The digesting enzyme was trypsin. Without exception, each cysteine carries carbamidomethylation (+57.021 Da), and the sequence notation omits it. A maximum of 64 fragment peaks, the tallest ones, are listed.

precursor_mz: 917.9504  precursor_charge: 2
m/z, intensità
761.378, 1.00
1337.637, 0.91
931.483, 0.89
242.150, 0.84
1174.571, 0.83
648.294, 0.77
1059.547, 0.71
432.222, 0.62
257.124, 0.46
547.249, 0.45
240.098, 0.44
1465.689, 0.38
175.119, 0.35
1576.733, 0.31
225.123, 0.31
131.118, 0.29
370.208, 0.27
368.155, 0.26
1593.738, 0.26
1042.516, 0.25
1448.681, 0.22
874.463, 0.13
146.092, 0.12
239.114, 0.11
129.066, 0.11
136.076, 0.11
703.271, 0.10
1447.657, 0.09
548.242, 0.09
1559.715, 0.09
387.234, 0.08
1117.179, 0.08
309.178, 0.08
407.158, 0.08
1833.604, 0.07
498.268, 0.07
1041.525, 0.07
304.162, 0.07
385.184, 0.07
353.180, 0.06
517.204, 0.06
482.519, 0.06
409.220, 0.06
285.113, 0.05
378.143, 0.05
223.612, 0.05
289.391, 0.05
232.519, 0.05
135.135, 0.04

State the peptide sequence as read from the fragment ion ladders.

The neutral mass of the precursor (m/z 917.9504, 2+) is 1833.886 Da.

Stepping through the y ions from the C-terminus, beginning from water plus a proton (19.018):
y1 175.119: +156.101 = R
y2 304.162: +129.043 = E
y3 432.222: +128.060 = Q
y4 547.249: +115.027 = D
y5 648.294: +101.045 = T
y6 761.378: +113.084 = L/I
y7 874.463: +113.085 = L/I
y8 931.483: +57.020 = G
y9 1059.547: +128.064 = Q
y10 1174.571: +115.024 = D
y11 1337.637: +163.066 = Y
y12 1465.689: +128.052 = Q
y13 1593.738: +128.049 = Q
From: last y ion; to: whole peptide (MH+); difference: 241.16 = possibly L/I + Q

From a start of one proton (1.007), the b ions read from the N-terminal end:
b2 242.150: +241.143 = possibly L/I + Q
b3 370.208: +128.058 = Q
b4 498.268: +128.060 = Q

These singly charged ions give only part of the sequence: {241.143}QQYDQGLLTDQER. L = Leu or Ile.

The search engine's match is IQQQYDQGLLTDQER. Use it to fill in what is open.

241.143 Da is IQ, whose residues add up to 241.143.
The whole peptide comes to 1833.886 Da, against 1833.886 measured.

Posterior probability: 99%
Fragment ions: 136.076 = immonium Y | 175.119 = y1 | 225.123 = b2-NH3 | 242.150 = b2 | 257.124 = QQ internal | 304.162 = y2 | 353.180 = b3-NH3 | 370.208 = b3 | 385.184 = QQQ internal | 407.158 = QYD internal | 432.222 = y3 | 498.268 = b4 | 547.249 = y4 | 648.294 = y5 | 761.378 = y6 | 874.463 = y7 | 931.483 = y8 | 1041.525 = y9-H2O | 1042.516 = y9-NH3 | 1059.547 = y9 | 1174.571 = y10 | 1337.637 = y11 | 1448.681 = y12-NH3 | 1465.689 = y12 | 1576.733 = y13-NH3 | 1593.738 = y13